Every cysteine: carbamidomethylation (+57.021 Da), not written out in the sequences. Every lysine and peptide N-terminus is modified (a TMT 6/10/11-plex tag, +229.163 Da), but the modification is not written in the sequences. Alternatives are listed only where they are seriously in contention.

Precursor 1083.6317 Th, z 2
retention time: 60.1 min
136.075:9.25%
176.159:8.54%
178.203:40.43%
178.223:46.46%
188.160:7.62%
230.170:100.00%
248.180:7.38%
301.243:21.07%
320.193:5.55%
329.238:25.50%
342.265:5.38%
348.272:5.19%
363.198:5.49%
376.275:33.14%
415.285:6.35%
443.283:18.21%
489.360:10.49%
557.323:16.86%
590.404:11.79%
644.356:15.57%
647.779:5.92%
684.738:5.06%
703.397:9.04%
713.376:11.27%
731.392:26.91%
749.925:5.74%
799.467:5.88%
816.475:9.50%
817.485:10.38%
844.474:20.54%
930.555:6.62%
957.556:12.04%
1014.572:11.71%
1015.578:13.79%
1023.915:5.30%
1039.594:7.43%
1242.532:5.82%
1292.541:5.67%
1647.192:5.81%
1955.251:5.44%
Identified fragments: 376.275 = y1 +K | 489.360 = y2 +L | 590.404 = y3 +T | 1039.594 = y7 | 329.238 = b1 +V | 443.283 = b2 +N | 557.323 = b3 +N | 644.356 = b4 +S | 731.392 = b5 +S | 844.474 = b6 +L | 957.556 = b7 +I | 1014.572 = b8 +G | 713.376 = b5-18 | 301.243 = a1 | 415.285 = a2 | 703.397 = a5 | 816.475 = a6 | 136.075 = imm. Y | 230.170 = whole tag | 1015.578 = b8 isotope
Proposed peptides:
1. VNNSSLIGLGYTQTLK - 0.99
PTMs: only the fixed ones; Chemical formula: C91[13C]8H166N22[15N]2O29; Intensity explained: 66%; Cleavages seen: 12 of 15; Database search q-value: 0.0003; Protein match: Non-selective voltage-gated ion channel VDAC1 (Vdac1, Q60932); Residues: 250-265

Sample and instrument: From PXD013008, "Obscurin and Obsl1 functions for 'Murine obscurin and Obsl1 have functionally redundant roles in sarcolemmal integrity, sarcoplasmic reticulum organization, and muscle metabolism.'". Taxon: Mus musculus. The digestion used trypsin. MS2 spectra: HCD, acquired on LTQ Orbitrap Elite.